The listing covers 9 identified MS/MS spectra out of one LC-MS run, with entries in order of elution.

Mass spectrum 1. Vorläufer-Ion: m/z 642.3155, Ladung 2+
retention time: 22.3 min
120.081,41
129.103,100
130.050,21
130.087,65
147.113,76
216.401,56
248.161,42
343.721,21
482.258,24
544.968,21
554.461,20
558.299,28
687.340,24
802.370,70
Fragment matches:
147.113 y1+ +K
248.161 y2+ +T
482.258 y4+ +FS
130.050 b1+ +[+42.0106]-S
687.340 b6+
802.370 b7+ +D
129.103 y1-H2O+
130.087 y1-NH3+
120.081 F immonium
Candidate sequences:
* [+42.0106]-SDTGRKDFSTK | 0.95
Chemical formula: C53H86N16O21
Theoretical neutral mass: 1282.6153 Da
Residues whose order the peaks leave open: D2-K6, F8-S9

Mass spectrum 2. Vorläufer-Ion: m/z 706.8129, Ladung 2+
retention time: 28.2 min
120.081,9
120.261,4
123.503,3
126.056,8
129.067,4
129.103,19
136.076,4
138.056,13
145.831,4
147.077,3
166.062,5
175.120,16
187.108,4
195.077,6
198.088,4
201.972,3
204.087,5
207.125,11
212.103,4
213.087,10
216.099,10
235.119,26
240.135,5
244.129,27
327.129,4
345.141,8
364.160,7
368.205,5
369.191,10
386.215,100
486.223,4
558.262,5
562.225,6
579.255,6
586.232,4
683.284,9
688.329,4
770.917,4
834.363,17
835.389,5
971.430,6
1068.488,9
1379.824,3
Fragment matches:
175.120 y1+ +R
386.215 y3+ +PN
558.262 y5+ +GD
834.363 y7+ +EF
971.430 y8+ +H
486.223 y8++
1068.488 y9+ +P
345.141 b3+ +[+42.0106]-STN
579.255 b5+ +PH
368.205 y3-H2O+
369.191 y3-NH3+
213.087 b2-H2O+
327.129 b3-H2O+
562.225 b5-NH3+
198.088 TN-H2O internal
207.125 PH-CO internal
212.103 NP internal
216.099 TN internal
235.119 PH internal
364.160 PHE internal
683.284 PHEFGD internal
120.081 F immonium
Candidate sequences:
* [+42.0106]-STNPHEFGDPNR | 0.99
Chemical formula: C59H85N19O22
Theoretical neutral mass: 1411.6117 Da
Residues whose order the peaks leave open: S1-N3, E6-F7, G8-D9, P10-N11

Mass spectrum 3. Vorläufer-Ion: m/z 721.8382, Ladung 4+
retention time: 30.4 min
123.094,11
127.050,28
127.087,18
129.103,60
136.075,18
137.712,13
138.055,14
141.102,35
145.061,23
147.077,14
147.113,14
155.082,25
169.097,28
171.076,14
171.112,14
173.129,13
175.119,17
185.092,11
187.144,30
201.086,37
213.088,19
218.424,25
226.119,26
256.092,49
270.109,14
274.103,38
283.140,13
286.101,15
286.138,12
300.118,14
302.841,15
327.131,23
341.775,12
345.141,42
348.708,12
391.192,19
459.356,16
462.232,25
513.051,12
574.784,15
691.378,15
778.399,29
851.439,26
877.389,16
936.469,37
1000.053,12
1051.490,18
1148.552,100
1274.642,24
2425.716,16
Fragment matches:
175.119 y1+ +R
391.192 y3+ +SE
462.232 y4+ +A
691.378 y6+ +TK
778.399 y7+ +S
936.469 y9+ +SA
1051.490 y10+ +D
1148.552 y11+ +P
574.784 y11++
145.061 b2+ +GS
274.103 b3+ +E
345.141 b4+ +A
127.050 b2-H2O+
256.092 b3-H2O+
327.131 b4-H2O+
141.102 AP-CO internal
169.097 AP internal
171.112 AV internal
185.092 PD-CO internal
201.086 EA internal
213.088 PD internal
286.138 AVD internal
300.118 PDS internal
Candidate sequences:
* GSEAVDSTLGRASASM[+15.9949]EAPDSASTKASER | 0.90
Chemical formula: C113H190N36O50S
Theoretical neutral mass: 2883.3152 Da
Residues whose order the peaks leave open: G1-S2, V5-A18, S21-A22, T24-K25, S27-E28

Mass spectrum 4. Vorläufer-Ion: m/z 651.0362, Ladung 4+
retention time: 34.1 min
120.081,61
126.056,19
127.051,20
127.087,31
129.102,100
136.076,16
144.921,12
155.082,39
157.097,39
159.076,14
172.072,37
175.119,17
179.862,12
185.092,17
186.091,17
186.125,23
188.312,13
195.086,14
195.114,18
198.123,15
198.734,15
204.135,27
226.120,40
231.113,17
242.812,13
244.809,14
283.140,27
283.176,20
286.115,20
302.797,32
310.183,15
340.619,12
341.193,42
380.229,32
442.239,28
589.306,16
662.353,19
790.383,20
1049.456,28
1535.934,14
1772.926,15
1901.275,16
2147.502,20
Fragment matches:
204.135 y2+ +GK
341.193 y3+ +H
442.239 y4+ +T
589.306 y5+ +F
790.383 y7+ +SN
1049.456 y10+ +GSD
172.072 b2+ +GN
286.115 b3+ +N
129.102 y1-H2O+
186.125 y2-H2O+
120.081 F immonium
Candidate sequences:
* GNNAQFTNVEDM[+15.9949]SKGSDSNFTHGK | 0.90
Chemical formula: C106H161N33O42S
Theoretical neutral mass: 2600.1198 Da
From protein: Yeast cell wall synthesis Kre9/Knh1-like N-terminal domain-containing protein (ALT_9241, A0AAN4PRW2)
Residues whose order the peaks leave open: G1-N2, A4-K14, G15-D17, S18-N19, G23-K24

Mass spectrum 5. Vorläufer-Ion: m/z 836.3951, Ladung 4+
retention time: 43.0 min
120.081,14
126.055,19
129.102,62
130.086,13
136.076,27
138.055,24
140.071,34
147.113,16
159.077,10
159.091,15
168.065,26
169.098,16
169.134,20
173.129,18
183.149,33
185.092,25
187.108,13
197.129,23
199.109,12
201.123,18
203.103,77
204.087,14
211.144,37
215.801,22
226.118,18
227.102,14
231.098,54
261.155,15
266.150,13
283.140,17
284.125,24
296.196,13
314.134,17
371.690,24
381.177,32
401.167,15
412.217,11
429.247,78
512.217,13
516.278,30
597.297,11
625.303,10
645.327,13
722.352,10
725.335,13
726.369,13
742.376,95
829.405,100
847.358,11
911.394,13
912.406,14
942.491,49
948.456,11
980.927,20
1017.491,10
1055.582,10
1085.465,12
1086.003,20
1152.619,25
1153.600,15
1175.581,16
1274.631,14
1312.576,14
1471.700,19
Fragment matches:
147.113 y1+ +K
261.155 y2+ +N
429.247 y4+ +PA
516.278 y5+ +S
645.327 y6+ +E
742.376 y7+ +P
371.690 y7++
829.405 y8+ +S
942.491 y9+ +I
1055.582 y10+ +L
1152.619 y11+ +P
231.098 b2+ +TE
129.102 y1-H2O+
130.086 y1-NH3+
412.217 y4-NH3+
203.103 a2+
169.098 PA internal
173.129 IS-CO internal
183.149 PL-CO internal
185.092 SP internal
199.109 EP-CO internal
201.123 IS internal
211.144 PL internal
227.102 EP internal
266.150 PPA internal
283.140 PAN internal
284.125 PAD internal
314.134 SPE internal
381.177 PPAD internal
401.167 SPES internal
512.217 PPADM internal
625.303 PPADML internal
Candidate sequences:
* TEPPADMLNGDKSKDSSQSSDPLISPESPANK | 0.90
Chemical formula: C138H224N38O56S
Theoretical neutral mass: 3341.5569 Da
From protein: Glycerol-3-phosphate dehydrogenase (ALT_8351, A0AAN4TEQ9)
Residues whose order the peaks leave open: T1-E2, P3-D21, P29-A30

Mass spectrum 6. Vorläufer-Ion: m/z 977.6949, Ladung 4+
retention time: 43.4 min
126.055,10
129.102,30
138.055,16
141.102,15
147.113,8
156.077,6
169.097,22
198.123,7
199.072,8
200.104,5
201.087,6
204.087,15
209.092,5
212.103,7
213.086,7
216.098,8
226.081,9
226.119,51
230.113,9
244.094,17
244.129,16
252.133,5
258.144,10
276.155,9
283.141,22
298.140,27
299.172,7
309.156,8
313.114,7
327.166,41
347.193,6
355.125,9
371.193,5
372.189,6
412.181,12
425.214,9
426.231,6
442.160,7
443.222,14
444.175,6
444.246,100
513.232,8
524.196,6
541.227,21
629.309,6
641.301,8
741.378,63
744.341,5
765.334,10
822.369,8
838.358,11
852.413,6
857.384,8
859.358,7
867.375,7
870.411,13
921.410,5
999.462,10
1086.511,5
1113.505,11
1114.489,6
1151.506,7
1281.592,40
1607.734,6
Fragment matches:
147.113 y1+ +K
276.155 y2+ +E
347.193 y3+ +A
444.246 y4+ +P
741.378 y7+ +PAE
371.193 y7++
870.411 y8+ +E
999.462 y9+ +E
1113.505 y10+ +N
1281.592 y12+ +PA
641.301 y12++
1607.734 y15+ +PQT
244.094 b3+ +AGD
372.189 b4+ +K
443.222 b5+ +A
629.309 b6+ +W
744.341 b7+ +D
859.358 b8+ +D
765.334 b14++
857.384 b16++ +LA
129.102 y1-H2O+
258.144 y2-H2O+
426.231 y4-H2O+
852.413 y8-H2O+
226.081 b3-H2O+
425.214 b5-H2O+
216.098 a3+
141.102 PA-CO internal
169.097 PA internal
198.123 PQ-CO internal
200.104 AQ internal
201.087 AE internal
212.103 QT-H2O internal
226.119 PQ internal
230.113 QT internal
244.129 DK internal
283.141 PAN internal
298.140 EPA internal
299.172 NLA internal
309.156 PQT-H2O internal
327.166 PQT internal
412.181 PANE internal
444.175 ANEE internal
541.227 PANEE internal
Candidate sequences:
* AGDKAWDDERAAENLAQNESEPQTPANEEPAEPAEK | 0.99
Chemical formula: C162H247N47O66
Theoretical neutral mass: 3906.7416 Da
Residues whose order the peaks leave open: A1-D3, E9-N14, L15-A16, Q17-E21, P22-T24, P25-A26, P30-E32

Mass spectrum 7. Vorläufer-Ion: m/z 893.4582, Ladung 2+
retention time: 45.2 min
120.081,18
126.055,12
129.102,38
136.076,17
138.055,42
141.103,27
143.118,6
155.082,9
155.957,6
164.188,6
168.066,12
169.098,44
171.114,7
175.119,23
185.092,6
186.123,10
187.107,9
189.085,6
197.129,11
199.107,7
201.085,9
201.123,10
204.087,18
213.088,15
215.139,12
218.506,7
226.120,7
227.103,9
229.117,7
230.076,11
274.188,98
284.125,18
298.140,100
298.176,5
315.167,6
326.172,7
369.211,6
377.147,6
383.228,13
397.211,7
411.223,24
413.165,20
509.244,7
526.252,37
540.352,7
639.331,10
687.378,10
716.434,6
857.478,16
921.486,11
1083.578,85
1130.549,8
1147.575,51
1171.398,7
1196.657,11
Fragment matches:
175.119 y1+ +R
274.188 y2+ +V
921.486 y8+
1147.575 y10+ +PE
229.117 b2+ +ID
326.172 b3+ +P
397.211 b4+ +A
526.252 b5+ +E
639.331 b6+ +L
687.378 y6-CH4SO+
1083.578 y10-CH4SO+
1130.549 y10-NH3+
201.123 a2+
298.176 a3+
369.211 a4+
284.125 DPA internal
298.140 PAE internal
411.223 PAEL internal
413.165 DPAE internal
Candidate sequences:
* IDPAELPEGIKM[+15.9949]SDVR | 0.99
Chemical formula: C76H128N20O27S
Theoretical neutral mass: 1784.8979 Da
From protein: Uncharacterized protein (ALT_4955, A0AAN4PJB8)
Residues whose order the peaks leave open: I1-D2, P7-E8, G9-D14

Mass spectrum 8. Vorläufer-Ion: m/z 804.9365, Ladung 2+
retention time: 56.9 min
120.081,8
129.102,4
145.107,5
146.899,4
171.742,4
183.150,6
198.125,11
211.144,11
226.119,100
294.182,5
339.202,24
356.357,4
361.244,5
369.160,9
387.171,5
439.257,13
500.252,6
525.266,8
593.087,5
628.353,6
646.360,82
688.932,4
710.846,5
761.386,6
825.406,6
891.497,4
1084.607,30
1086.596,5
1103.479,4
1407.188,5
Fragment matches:
361.244 y3+ +TIK
646.360 y6+ +PGM
761.386 y7+ +D
1084.607 y10+ +PLL
525.266 b5+
129.102 y1-H2O+
628.353 y6-H2O+
339.202 PQL internal
387.171 PGMT internal
439.257 PLLD internal
500.252 PGMTI internal
Candidate sequences:
* GEPQLPLLDPGMTIK | 0.90
Chemical formula: C72H121N17O22S
Theoretical neutral mass: 1607.8593 Da
Residues whose order the peaks leave open: G1-L5, P6-L8, P10-M12, T13-K15

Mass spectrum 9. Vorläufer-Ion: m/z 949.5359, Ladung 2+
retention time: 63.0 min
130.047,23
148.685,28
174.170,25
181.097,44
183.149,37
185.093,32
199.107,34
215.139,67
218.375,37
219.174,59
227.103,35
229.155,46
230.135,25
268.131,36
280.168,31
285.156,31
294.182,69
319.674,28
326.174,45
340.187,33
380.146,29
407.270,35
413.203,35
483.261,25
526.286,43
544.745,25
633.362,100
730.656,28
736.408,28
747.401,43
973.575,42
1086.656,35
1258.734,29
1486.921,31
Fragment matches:
294.182 y2+ +FK
407.270 y3+ +I
633.362 y5+ +PE
747.401 y6+ +N
973.575 y8+ +LL
1086.656 y9+ +L
215.139 a2+
285.156 LGN internal
340.187 PEI internal
483.261 PTLGN internal
Candidate sequences:
* LESPTLGNLLLNPEIFK | 0.90
Chemical formula: C88H144N20O26
Theoretical neutral mass: 1897.0561 Da
Residues whose order the peaks leave open: L1-N8, P13-E14, F16-K17

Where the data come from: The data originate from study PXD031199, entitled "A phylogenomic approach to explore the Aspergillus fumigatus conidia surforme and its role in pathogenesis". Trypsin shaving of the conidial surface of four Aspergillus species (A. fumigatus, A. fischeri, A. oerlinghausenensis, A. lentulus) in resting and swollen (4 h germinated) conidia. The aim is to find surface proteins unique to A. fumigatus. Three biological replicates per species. Proteins were subjected to digestion with trypsin. Mass spectrometer: Q Exactive HF.